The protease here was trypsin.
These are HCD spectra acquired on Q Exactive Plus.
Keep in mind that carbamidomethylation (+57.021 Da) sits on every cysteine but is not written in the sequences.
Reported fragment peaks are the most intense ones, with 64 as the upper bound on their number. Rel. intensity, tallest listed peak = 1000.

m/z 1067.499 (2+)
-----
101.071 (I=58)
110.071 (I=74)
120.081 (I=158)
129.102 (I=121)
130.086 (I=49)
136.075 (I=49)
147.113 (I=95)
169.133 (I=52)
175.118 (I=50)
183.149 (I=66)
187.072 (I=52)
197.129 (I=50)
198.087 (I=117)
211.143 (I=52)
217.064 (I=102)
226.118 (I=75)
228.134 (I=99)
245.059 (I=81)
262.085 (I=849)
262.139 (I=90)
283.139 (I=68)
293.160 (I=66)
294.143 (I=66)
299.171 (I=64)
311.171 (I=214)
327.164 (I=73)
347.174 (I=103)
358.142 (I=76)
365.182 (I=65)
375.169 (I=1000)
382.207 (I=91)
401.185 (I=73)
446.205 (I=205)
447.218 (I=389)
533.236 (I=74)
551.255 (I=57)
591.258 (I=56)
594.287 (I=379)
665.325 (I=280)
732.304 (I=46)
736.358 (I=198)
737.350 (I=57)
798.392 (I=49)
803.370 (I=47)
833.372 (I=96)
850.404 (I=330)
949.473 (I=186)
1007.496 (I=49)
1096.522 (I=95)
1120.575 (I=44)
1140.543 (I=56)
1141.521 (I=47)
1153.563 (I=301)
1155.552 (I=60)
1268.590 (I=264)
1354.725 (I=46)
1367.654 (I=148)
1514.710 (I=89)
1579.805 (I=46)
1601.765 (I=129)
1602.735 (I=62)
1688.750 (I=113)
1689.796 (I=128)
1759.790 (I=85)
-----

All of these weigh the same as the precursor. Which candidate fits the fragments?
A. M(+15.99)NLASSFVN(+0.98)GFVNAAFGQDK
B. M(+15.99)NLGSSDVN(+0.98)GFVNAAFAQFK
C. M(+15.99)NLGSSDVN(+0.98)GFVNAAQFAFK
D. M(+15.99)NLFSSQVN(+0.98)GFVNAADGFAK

It's A: M(+15.99)NLASSFVN(+0.98)GFVNAAFGQDK. b and y ion matches: 16 for A, 3 for B, 3 for C and 4 for D.

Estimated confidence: 0.99
Peak identities: {"y1": 147.113, "y2": 262.139, "y4": 447.218, "y5": 594.287, "y6": 665.325, "y7": 736.358, "y8": 850.404, "y9": 949.473, "y11": 1153.563, "y12": 1268.590, "y13": 1367.654, "y15": 1601.765, "b2": 262.085, "b3": 375.169, "b4": 446.205, "b5": 533.236, "y1-18": 129.102, "y1-17": 130.086, "y8-17": 833.372, "b2-64": 198.087, "b2-17": 245.059, "b3-64": 311.171, "b3-17": 358.142, "b4-64": 382.207, "a3": 347.174, "int NL": 228.134, "int NLA": 299.171, "Imm-Q": 101.071, "Imm-F": 120.081}